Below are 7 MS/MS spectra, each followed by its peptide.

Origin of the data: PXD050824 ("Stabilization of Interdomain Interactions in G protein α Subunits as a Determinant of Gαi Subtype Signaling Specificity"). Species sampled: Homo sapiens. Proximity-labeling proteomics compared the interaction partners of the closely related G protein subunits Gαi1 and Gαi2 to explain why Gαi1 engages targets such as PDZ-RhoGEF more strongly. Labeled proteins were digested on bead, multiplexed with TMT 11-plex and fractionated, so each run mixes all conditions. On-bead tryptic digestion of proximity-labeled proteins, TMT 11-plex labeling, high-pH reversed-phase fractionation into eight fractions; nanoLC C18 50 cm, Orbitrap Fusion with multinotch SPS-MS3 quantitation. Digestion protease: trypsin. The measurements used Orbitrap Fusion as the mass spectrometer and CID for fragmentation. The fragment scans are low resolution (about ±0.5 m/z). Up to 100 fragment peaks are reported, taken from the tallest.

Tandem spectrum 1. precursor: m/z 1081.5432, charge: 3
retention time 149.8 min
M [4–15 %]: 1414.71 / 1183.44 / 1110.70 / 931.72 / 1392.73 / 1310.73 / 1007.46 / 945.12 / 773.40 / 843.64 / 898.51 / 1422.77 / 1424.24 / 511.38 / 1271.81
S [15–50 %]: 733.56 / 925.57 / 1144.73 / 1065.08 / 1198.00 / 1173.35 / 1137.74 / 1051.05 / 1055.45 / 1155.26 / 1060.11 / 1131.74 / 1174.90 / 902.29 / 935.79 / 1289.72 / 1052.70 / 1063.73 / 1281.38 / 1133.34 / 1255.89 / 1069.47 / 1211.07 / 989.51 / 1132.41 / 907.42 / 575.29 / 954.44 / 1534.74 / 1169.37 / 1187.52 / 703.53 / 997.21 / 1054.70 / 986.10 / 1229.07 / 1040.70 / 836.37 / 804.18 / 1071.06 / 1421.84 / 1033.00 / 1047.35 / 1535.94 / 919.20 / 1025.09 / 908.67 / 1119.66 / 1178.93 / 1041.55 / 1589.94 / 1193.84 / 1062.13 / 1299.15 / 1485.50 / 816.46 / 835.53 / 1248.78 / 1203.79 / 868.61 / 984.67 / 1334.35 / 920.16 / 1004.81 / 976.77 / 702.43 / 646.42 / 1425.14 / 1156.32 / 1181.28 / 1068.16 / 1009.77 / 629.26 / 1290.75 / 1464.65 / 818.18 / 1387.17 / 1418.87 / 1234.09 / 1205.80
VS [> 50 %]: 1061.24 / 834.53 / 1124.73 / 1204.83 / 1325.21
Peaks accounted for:
y5+: 575.29
y8+ +TSA: 834.53
y11+ +GAV: 1061.24
b6+: 902.29
b8+ +GT: 1060.11
b9+ +I: 1173.35
b15++: 925.57
b19++: 1119.66
b20++ +A: 1155.26
b21++ +V: 1204.83
b24-H2O++: 1325.21
y8+ iso1: 835.53
y11+ iso1: 1062.13
Interpretation: [+229.1629]-DSEIVEGTITFISEVESDGAVTSAGTEIR picked at isotope +1
Est. probability: 99%
Chemical formula: C135[13C]4H226N33[15N]O54; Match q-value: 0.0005; Observed mass: 3241.608 Da (M+1 peak)

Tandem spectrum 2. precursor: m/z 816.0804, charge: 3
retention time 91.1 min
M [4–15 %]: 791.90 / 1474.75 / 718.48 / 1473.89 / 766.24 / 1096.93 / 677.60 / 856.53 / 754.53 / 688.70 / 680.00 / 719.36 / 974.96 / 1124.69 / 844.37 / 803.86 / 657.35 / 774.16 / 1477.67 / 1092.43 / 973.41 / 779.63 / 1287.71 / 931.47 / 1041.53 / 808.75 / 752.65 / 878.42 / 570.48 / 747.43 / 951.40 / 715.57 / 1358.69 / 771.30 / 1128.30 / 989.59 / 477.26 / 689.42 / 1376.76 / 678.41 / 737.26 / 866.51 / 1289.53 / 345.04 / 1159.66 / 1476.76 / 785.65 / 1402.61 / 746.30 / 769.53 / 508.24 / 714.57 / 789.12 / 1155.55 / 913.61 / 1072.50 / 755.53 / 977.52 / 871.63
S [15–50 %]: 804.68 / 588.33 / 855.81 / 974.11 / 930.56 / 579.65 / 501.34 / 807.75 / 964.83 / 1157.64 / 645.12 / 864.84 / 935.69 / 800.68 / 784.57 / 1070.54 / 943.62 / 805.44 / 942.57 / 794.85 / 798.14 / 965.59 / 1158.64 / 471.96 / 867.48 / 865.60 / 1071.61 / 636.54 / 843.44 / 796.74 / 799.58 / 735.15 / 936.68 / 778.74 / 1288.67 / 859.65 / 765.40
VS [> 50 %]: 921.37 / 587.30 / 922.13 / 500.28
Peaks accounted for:
y4+: 500.28
y6+ +MS: 718.48
y9+ +SAT: 977.52
y10+ +D: 1092.43
y12+ +PV: 1288.67
y12++: 645.12
y14++ +QS: 752.65
b5+: 843.44
b6+ +V: 942.57
b7+ +Q: 1070.54
b8+ +S: 1157.64
b10++ +PV: 677.60
b11++ +D: 735.15
b12++ +S: 778.74
b16++: 973.41
y13-NH3+: 1358.69
b12-H2O++: 769.53
y5+ or b3+: 587.30
b5+ iso1: 844.37
b8+ iso1: 1158.64
y12+ iso1: 1289.53
Interpretation: [+229.1629]-QQTQQVQSPVDSATMSPVER picked at isotope +1
Est. probability: 95%
Chemical formula: C98[13C]4H170N29[15N]O37S; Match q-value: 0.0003; Observed mass: 2445.219 Da (M+1 peak)

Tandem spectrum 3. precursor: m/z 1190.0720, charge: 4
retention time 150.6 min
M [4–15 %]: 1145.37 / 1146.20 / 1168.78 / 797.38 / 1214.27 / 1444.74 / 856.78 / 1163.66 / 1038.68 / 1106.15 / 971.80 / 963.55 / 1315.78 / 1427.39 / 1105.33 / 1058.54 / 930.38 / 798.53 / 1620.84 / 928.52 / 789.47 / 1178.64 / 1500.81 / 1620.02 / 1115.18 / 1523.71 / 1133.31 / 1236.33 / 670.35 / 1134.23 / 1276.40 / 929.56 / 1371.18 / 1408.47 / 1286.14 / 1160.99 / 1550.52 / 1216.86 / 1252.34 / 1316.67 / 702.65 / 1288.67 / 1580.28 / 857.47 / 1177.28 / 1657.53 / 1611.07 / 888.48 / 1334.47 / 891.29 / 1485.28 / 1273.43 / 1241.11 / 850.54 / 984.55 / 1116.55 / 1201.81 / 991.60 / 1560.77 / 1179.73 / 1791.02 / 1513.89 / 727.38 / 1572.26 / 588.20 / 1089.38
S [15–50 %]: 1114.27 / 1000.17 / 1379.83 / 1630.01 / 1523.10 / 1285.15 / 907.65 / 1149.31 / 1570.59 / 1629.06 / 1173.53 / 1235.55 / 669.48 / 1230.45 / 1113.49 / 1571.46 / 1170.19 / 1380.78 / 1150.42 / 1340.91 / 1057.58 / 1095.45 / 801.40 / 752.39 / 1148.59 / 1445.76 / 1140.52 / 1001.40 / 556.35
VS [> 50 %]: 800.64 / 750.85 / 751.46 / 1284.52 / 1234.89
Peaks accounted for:
y6+: 789.47
y10++: 588.20
y11+ +L: 1288.67
y13+ +PD: 1500.81
y13++: 750.85
y14++ +V: 800.64
y16++ +TI: 907.65
y18++ +GQ: 1000.17
y20++ +NL: 1113.49
y22++ +LE: 1234.89
y23++ +V: 1284.52
y24++ +I: 1340.91
b3+ +[+229.1629]-NVL: 556.35
b4+ +L: 669.48
b5+ +Q: 797.38
b6+ +M: 928.52
b7+ +E: 1057.58
b9+ +EE: 1315.78
b10+ +E: 1444.74
b22++: 1379.83
b25++ +GQT: 1523.10
b27++ +IV: 1629.06
b25-H2O++: 1513.89
b27-H2O++: 1620.02
y23+++ or y15++: 856.78
b4+ iso1: 670.35
b7+ iso1: 1058.54
b9+ iso1: 1316.67
Interpretation: [+229.1629]-NVLLQMEEEEDDDDGDIVLENLGQTIVPDLGSLESQHDFR picked at isotope +1
Est. probability: 90%
Could also be: [+229.1629]-NVLLQMEEEEDDDDGDIVLEN[+0.9840]LGQTIVPDLGSLESQHDFR (5%)
Either deamidation, or the instrument picked a heavier isotope.
Chemical formula: C199[13C]4H320N51[15N]O77S; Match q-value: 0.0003; Observed mass: 4756.259 Da (M+1 peak)

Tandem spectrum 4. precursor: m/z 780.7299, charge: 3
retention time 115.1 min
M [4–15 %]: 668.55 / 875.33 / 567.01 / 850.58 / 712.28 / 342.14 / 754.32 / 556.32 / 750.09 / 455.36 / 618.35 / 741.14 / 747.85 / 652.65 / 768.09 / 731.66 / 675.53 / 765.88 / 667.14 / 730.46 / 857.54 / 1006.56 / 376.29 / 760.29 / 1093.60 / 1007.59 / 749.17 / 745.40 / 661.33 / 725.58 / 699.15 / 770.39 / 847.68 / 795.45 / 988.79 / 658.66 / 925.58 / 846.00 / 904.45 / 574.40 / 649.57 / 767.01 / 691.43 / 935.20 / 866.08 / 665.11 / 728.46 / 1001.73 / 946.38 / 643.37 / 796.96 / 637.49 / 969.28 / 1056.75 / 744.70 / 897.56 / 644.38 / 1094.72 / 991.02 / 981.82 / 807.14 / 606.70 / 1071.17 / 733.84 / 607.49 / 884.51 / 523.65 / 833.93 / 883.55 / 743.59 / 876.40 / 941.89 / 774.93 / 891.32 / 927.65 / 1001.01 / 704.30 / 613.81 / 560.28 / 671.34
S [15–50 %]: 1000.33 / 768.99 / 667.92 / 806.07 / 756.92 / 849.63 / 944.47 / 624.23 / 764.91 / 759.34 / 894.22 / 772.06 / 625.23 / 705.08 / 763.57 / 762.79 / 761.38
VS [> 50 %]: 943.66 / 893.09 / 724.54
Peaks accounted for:
y1+ +K[+229.1629]: 376.29
y10++: 624.23
y11++ +S: 667.92
y12++ +L: 724.54
y13++ +Y: 806.07
y14++ +S: 849.63
y15++ +S: 893.09
y16++ +T: 943.66
y17++ +L: 1000.33
b3+ +DLL: 342.14
b4+ +L: 455.36
b5+ +T: 556.32
b6+ +S: 643.37
b7+ +S: 730.46
b9+ +YL: 1006.56
b10+ +S: 1093.60
y9++ or y14+++: 567.01
b10+ iso1: 1094.72
Interpretation: DLLLTSSYLSDSGSTGEHTK[+229.1629]
Est. probability: 99%
Chemical formula: C97[13C]4H163N24[15N]O38; Error: -0.7 ppm; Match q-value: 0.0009; Observed mass: 2339.168 Da

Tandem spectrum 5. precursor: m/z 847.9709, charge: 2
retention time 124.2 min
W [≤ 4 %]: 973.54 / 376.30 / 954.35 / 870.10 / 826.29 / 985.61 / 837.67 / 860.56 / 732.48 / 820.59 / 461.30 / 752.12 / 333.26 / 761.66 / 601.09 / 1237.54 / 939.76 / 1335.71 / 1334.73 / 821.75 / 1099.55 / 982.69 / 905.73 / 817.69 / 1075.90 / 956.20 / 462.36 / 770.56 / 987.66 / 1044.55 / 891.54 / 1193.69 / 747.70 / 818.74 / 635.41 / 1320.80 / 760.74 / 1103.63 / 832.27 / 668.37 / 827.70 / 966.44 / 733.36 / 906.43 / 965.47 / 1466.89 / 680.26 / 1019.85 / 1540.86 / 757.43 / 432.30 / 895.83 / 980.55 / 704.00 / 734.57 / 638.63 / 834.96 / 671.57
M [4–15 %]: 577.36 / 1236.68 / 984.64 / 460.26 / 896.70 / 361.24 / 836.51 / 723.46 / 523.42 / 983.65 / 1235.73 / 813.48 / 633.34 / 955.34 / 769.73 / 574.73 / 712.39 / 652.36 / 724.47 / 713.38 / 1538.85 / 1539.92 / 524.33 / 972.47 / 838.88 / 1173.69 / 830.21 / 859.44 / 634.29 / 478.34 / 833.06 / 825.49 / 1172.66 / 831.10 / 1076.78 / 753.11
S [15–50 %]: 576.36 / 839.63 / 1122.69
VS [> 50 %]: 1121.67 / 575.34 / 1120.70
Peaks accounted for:
y1+ +K[+229.1629]: 376.30
y2+ +F: 523.42
y3+ +E: 652.36
y4+ +A: 723.46
y5+ +I: 836.51
y6+ +F: 983.65
y7+ +H: 1120.70
y8+ +N[+0.9840]: 1235.73
y9+ +V: 1334.73
b1+ +[+229.1629]-M: 361.24
b2+ +V: 460.26
b3+ +N[+0.9840]: 575.34
b4+ +H: 712.39
b5+ +F: 859.44
b6+ +I: 972.47
b8+ +AE: 1172.66
y7-NH3+: 1103.63
a1+: 333.26
a2+: 432.30
b2+ iso1: 461.30
y4+ iso1: 724.47
y5+ iso1: 837.67
y9+ iso1: 1335.71
Interpretation: [+229.1629]-MVN[+0.9840]HFIAEFK[+229.1629]
Est. probability: 99%
Chemical formula: C74[13C]8H125N15[15N]2O19S; Error: +0.3 ppm; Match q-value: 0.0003; Observed mass: 1693.927 Da

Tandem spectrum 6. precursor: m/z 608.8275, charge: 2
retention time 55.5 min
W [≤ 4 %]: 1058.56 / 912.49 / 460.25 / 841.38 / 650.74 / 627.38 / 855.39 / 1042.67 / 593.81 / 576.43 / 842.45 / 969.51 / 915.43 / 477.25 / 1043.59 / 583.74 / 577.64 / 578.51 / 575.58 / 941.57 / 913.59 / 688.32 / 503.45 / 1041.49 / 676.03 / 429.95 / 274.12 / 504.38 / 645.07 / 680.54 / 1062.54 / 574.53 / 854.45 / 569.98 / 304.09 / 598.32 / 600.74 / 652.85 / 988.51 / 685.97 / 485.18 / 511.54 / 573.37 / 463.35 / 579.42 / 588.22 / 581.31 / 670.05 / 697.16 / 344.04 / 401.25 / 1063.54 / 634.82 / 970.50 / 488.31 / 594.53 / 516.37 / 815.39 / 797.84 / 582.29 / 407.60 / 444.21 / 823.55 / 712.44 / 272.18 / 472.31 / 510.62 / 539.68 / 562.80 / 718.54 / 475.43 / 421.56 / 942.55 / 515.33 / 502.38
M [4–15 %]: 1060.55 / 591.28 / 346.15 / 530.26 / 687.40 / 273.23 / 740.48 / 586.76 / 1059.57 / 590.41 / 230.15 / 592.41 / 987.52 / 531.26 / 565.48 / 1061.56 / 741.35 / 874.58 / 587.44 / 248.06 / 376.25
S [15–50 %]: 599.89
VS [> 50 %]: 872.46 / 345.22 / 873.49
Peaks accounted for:
y4+: 376.25
y5+ +T: 477.25
y6+ +I: 590.41
y7+ +P: 687.40
y9+ +GQ: 872.46
b1+ +[+229.1629]-N[+0.9840]: 345.22
b3+ +GQ: 530.26
b4+ +P: 627.38
b5+ +I: 740.48
b9+: 1042.67
y5-NH3+: 460.25
y9-H2O+: 854.45
parent-H2O++: 599.89
b3+ iso1: 531.26
y7+ iso1: 688.32
b5+ iso1: 741.35
y9+ iso1: 873.49
b9+ iso1: 1043.59
Interpretation: [+229.1629]-N[+0.9840]GQPITSGGR
Est. probability: 99%
Chemical formula: C47[13C]4H86N15[15N]O18; Error: -0.5 ppm; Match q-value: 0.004; Observed mass: 1215.640 Da

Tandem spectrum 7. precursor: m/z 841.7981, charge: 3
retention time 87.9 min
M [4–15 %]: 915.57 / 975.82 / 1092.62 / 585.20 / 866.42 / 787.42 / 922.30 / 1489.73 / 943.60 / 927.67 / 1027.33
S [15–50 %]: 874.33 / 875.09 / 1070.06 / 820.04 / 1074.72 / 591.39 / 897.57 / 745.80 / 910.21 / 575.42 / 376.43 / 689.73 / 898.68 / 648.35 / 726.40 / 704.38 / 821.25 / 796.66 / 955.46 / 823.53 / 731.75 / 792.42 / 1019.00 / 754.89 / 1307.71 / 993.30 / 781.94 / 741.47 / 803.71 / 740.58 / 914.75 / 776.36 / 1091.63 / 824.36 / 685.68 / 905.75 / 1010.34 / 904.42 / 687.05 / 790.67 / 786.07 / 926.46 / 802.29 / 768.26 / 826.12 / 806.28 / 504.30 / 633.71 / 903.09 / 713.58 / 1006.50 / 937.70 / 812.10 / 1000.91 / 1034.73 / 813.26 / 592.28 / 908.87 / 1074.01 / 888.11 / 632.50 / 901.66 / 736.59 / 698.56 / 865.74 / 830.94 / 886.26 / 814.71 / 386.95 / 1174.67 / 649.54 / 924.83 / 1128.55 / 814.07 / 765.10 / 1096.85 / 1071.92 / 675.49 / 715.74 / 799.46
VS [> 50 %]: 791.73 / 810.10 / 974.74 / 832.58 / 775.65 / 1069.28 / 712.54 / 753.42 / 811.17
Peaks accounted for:
y1+ +K[+229.1629]: 376.43
y2+ +Q: 504.30
y3+ +A: 575.42
y4+ +E: 704.38
y5+ +A: 775.65
y6+ +E: 904.42
y14++: 905.75
b3+ +[+229.1629]-VQQ: 585.20
b6+ +QAL: 897.57
b7+ +H: 1034.73
b11++: 753.42
b12++ +L: 810.10
b13++ +E: 874.33
b14++ +A: 910.21
b15++ +E: 974.74
b16++ +A: 1010.34
b17++ +Q: 1074.01
b10++ or y16+++: 689.73
Interpretation: [+229.1629]-VQQQALHSQQQLEAEAQK[+229.1629] picked at isotope +1
Est. probability: 99%
Chemical formula: C102[13C]8H182N30[15N]2O35; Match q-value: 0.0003; Observed mass: 2522.372 Da (M+1 peak)